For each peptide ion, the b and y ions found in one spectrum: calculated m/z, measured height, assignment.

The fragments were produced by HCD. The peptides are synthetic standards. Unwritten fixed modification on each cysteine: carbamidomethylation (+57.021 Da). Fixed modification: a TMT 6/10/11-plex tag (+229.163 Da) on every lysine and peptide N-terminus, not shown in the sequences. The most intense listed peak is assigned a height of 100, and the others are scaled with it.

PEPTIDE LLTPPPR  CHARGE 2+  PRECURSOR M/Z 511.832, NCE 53
peak 175.119 / 41 "y1"
peak 272.172 / 20 "y2"
peak 343.254 / 100 "b1"
peak 369.224 / 25 "y3"
peak 456.338 / 89 "b2"
peak 466.277 / 37 "y4"
peak 557.386 / 72 "b3"
peak 567.325 / 2 "y5"
peak 680.409 / 3 "y6"

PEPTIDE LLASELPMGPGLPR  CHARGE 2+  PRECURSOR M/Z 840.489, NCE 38
peak 175.119 / 10 "y1"
peak 272.172 / 20 "y2"
peak 343.254 / 100 "b1"
peak 364.200 / 6 "y7^2+"
peak 385.256 / 6 "y3"
peak 456.338 / 53 "b2"
peak 527.375 / 31 "b3"
peak 539.330 / 10 "y5"
peak 596.352 / 7 "y6"
peak 614.407 / 18 "b4"
peak 743.450 / 58 "b5"
peak 824.445 / 19 "y8"
peak 856.534 / 41 "b6"
peak 937.529 / 21 "y9"
peak 1084.627 / 5 "b8"
peak 1141.649 / 5 "b9"
peak 1153.603 / 7 "y11"
peak 1224.641 / 14 "y12"
peak 1337.725 / 12 "y13"

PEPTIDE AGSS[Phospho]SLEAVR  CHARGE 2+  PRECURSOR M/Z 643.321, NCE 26
peak 175.119 / 100 "y1"
peak 274.187 / 15 "y2"
peak 301.207 / 32 "b1"
peak 345.224 / 85 "y3"
peak 358.229 / 14 "b2"
peak 445.261 / 9 "b3"
peak 474.267 / 23 "y4"
peak 587.351 / 13 "y5"
peak 612.259 / 7 "b4"
peak 674.383 / 65 "y6"
peak 699.291 / 3 "b5"
peak 812.375 / 7 "b6"
peak 841.382 / 1 "y7"
peak 941.418 / 19 "b7"
peak 985.435 / 4 "y9"
peak 1012.455 / 15 "b8"
peak 1111.523 / 11 "b9"

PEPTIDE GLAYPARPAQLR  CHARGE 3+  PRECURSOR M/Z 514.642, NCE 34
peak 175.119 / 58 "y1"
peak 287.192 / 4 "b1"
peak 288.203 / 6 "y2"
peak 292.679 / 11 "y5^2+"
peak 370.730 / 3 "y6^2+"
peak 400.276 / 16 "b2"
peak 416.262 / 4 "y3"
peak 454.775 / 13 "y8^2+"
peak 471.313 / 100 "b3"
peak 479.787 / 67 "b7^2+"
peak 487.299 / 10 "y4"
peak 536.307 / 6 "y9^2+"
peak 563.832 / 10 "b9^2+"
peak 571.825 / 11 "y10^2+"
peak 584.352 / 99 "y5"
peak 627.861 / 69 "b10^2+"
peak 628.367 / 39 "y11^2+"
peak 634.376 / 98 "b4"
peak 684.404 / 37 "b11^2+"
peak 802.466 / 9 "b6"

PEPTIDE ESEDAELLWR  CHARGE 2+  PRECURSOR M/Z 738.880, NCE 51
peak 175.119 / 43 "y1"
peak 359.213 / 24 "b1"
peak 361.198 / 7 "y2"
peak 446.245 / 11 "b2"
peak 474.282 / 3 "y3"
peak 575.287 / 13 "b3"
peak 587.366 / 5 "y4"
peak 690.314 / 100 "b4"
peak 761.352 / 25 "b5"
peak 787.446 / 4 "y6"
peak 890.394 / 13 "b6"

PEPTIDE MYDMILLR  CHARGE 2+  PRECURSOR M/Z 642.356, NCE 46
peak 175.119 / 49 "y1"
peak 288.203 / 5 "y2"
peak 361.211 / 15 "b1"
peak 401.287 / 4 "y3"
peak 514.371 / 3 "y4"
peak 524.274 / 7 "b2"
peak 639.301 / 100 "b3"
peak 645.412 / 22 "y5"
peak 760.439 / 2 "y6"
peak 770.341 / 40 "b4"
peak 883.426 / 9 "b5"
peak 923.502 / 3 "y7"
peak 996.510 / 1 "b6"

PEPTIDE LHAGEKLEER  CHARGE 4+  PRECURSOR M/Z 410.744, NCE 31
peak 175.119 / 19 "y1"
peak 240.660 / 62 "b2^2+"
peak 276.179 / 9 "b3^2+"
peak 304.162 / 26 "y2"
peak 304.690 / 11 "b4^2+"
peak 343.254 / 55 "b1"
peak 365.562 / 18 "b6^3+"
peak 369.211 / 10 "b5^2+"
peak 403.257 / 6 "b7^3+"
peak 433.204 / 6 "y3"
peak 446.271 / 6 "b8^3+"
peak 452.277 / 18 "y5^2+"
peak 480.313 / 43 "b2"
peak 489.285 / 3 "b9^3+"
peak 516.798 / 15 "y6^2+"
peak 545.309 / 100 "y7^2+"
peak 547.840 / 3 "b6^2+"
peak 551.350 / 2 "b3"
peak 580.827 / 80 "y8^2+"
peak 608.372 / 2 "b4"
peak 649.357 / 2 "y9^2+"
peak 737.414 / 1 "b5"

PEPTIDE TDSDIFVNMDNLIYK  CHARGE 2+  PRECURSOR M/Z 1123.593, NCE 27
peak 331.218 / 8 "b1"
peak 376.276 / 62 "y1"
peak 446.245 / 68 "b2"
peak 533.277 / 12 "b3"
peak 539.339 / 78 "y2"
peak 648.304 / 100 "b4"
peak 652.423 / 28 "y3"
peak 761.388 / 47 "b5"
peak 765.507 / 15 "y4"
peak 879.550 / 64 "y5"
peak 908.456 / 32 "b6"
peak 994.577 / 16 "y6"
peak 1007.525 / 60 "b7"
peak 1239.661 / 37 "y8"
peak 1252.608 / 11 "b9"
peak 1338.729 / 24 "y9"
peak 1367.635 / 31 "b10"
peak 1485.797 / 10 "y10"
peak 1598.881 / 16 "y11"
peak 1707.846 / 12 "b13"
peak 1800.940 / 8 "y13"